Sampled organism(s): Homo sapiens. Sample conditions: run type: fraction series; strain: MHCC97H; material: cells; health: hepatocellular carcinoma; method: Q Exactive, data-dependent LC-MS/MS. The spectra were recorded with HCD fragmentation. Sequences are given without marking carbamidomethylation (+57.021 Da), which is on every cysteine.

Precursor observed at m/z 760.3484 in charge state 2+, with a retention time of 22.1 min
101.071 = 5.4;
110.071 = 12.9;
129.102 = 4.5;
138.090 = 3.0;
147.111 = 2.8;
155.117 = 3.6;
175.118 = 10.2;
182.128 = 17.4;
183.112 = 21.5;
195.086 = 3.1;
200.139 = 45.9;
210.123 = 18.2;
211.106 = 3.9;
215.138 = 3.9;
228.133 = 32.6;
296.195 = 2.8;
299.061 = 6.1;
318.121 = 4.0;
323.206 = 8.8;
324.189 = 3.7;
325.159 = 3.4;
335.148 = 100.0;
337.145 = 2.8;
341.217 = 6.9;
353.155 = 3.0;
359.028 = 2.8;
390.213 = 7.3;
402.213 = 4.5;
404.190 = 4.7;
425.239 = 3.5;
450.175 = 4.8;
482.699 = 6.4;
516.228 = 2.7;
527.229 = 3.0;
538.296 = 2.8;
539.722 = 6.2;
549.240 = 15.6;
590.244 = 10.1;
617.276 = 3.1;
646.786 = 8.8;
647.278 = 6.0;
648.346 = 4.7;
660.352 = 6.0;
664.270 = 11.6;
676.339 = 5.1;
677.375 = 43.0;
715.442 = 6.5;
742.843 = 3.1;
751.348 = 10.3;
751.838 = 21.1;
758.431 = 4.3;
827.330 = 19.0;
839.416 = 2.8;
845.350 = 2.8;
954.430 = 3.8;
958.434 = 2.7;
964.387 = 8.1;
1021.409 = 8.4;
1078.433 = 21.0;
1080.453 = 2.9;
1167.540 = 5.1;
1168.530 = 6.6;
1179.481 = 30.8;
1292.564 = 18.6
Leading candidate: QVITGGHYDVDCR
Conf.: confident
Mods: only the fixed ones
Elemental formula: C63H98N20O22S
Monoisotopic mass: 1518.6885 Da
Precursor error: -4.1 ppm
Cleavages seen: 11 of 12
Precursor neutral mass: 1518.682 Da
Labelled peaks:
175.12  y1+
335.15  y2+
450.18  y3+
549.24  y4+
664.27  y5+
827.33  y6+
964.39  y7+
482.70  y7++
1021.41  y8+
1078.43  y9+
539.72  y9++
1179.48  y10+
590.24  y10++
1292.56  y11+
646.79  y11++
228.13  b2+
341.22  b3+
318.12  y2-NH3+
210.12  b2-H2O+
211.11  b2-NH3+
323.21  b3-H2O+
324.19  b3-NH3+
425.24  b4-NH3+
538.30  b6-H2O+
676.34  b7-NH3+
954.43  b9-NH3+
1167.54  b11-H2O+
1168.53  b11-NH3+
101.07  a1+
200.14  a2+
751.35  p-H2O++
751.84  p-NH3++
195.09  internal GH
215.14  internal IT
353.16  internal TGGH
110.07  H immonium